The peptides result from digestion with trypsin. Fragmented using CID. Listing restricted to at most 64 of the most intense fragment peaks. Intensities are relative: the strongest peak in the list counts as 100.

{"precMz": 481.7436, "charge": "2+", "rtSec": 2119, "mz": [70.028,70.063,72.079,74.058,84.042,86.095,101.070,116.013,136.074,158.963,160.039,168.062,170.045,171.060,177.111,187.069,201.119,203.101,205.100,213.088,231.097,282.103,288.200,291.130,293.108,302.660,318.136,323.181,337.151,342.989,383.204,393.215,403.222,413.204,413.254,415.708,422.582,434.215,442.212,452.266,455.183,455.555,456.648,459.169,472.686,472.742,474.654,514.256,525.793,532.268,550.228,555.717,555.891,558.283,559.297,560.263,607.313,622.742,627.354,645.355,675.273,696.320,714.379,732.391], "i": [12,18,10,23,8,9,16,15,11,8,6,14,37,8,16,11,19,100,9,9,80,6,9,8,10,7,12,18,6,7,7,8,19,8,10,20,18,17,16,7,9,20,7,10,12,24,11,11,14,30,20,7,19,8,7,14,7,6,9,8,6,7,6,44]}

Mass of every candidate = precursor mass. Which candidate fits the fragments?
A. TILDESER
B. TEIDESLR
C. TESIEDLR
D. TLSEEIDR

C, namely TESIEDLR. b and y ions that find a matching peak: 1 for A, 4 for B, 9 for C and 3 for D.

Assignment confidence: secure, 99%
Matched peaks: {"86.10": "imm. L/I", "203.10": "a2", "213.09": "b2-H2O", "231.10": "b2", "288.20": "y2", "323.18": "y5^2", "403.22": "y3", "413.20": "b4-H2O", "472.74": "p-H2O^2", "514.26": "y4-H2O", "532.27": "y4", "560.26": "b5", "627.35": "y5-H2O", "645.36": "y5", "675.27": "b6", "714.38": "y6-H2O", "732.39": "y6"}